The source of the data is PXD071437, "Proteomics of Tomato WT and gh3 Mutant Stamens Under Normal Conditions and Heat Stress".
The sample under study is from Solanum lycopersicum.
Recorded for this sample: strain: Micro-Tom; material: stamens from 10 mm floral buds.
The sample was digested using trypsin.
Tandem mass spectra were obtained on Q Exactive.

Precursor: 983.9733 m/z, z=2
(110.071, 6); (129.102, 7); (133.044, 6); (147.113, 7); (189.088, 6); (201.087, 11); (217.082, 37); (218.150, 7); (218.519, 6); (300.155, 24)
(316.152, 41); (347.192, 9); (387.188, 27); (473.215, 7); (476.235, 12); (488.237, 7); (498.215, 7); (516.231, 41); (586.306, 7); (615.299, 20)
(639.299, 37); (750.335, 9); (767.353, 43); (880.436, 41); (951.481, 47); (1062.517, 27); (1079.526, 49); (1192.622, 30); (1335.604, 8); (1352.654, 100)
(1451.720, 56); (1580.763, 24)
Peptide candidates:
1. TDVAEVC[Carbamidomethyl]IQALQYEEAK - very high, 99%
PTMs: carbamidomethylation on C7 | Calculated monoisotopic mass: 1965.9354 Da | Mass error: -1.7 ppm | Intensity explained: 90% | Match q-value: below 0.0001 | Protein match: NAD(P)-binding domain-containing protein (LOC101253410, A0A3Q7I008) | Location: 261-277 | Species: Solanum lycopersicum | Order not fixed by the main ion series: T1-D2, I8-Q9
Explained peaks:
(110.071, 6) unassigned; (129.102, 7) y1-H2O; (133.044, 6) imm. C(cam); (147.113, 7) y1; (189.088, 6) a2; (201.087, 11) internal AE; (217.082, 37) b2; (218.150, 7) y2; (218.519, 6) unassigned; (300.155, 24) internal VAE
(316.152, 41) b3; (347.192, 9) y3; (387.188, 27) b4; (473.215, 7) internal C[Carbamidomethyl]IQA; (476.235, 12) y4; (488.237, 7) a5; (498.215, 7) b5-H2O; (516.231, 41) b5; (586.306, 7) unassigned; (615.299, 20) b6
(639.299, 37) y5; (750.335, 9) y6-NH3; (767.353, 43) y6; (880.436, 41) y7; (951.481, 47) y8; (1062.517, 27) y9-NH3; (1079.526, 49) unassigned; (1192.622, 30) y10; (1335.604, 8) unassigned; (1352.654, 100) y11
(1451.720, 56) y12; (1580.763, 24) y13